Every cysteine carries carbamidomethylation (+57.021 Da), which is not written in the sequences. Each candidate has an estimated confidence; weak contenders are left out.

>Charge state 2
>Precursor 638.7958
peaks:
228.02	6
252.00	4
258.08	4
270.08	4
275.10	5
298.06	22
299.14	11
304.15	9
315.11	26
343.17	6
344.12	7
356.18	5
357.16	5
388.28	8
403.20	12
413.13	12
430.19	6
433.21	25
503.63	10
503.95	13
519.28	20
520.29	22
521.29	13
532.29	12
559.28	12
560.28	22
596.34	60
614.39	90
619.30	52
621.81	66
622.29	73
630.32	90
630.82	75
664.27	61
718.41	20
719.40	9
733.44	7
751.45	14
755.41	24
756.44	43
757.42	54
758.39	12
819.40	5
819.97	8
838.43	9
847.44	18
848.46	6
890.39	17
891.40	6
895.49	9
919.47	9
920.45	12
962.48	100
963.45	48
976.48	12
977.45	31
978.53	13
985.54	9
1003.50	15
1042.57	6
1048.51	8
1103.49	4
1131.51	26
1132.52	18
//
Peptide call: WQDEVSEVER, 99%
Elemental formula: C54H81N15O21
Bonds covered: 7 of 9
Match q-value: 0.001
Order not shown by the fragments: W1-Q2, E9-R10
Interpreted peaks:
  304.15 y2
  403.20 y3
  532.29 y4
  619.30 y5
  718.41 y6
  847.44 y7
  962.48 y8
  315.11 b2
  430.19 b3
  559.28 b4
  298.06 b2-17
  413.13 b3-17
  719.40 y6 13C
  848.46 y7 13C
  963.45 y8 13C

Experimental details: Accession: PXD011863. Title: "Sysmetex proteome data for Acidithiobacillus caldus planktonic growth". The sample is from Acidithiobacillus caldus. Conditions of this sample: material: planktonic cells. The sample was digested using trypsin. Acquired on LTQ Orbitrap Elite. MS2 resolution: low (0.5 m/z tolerance).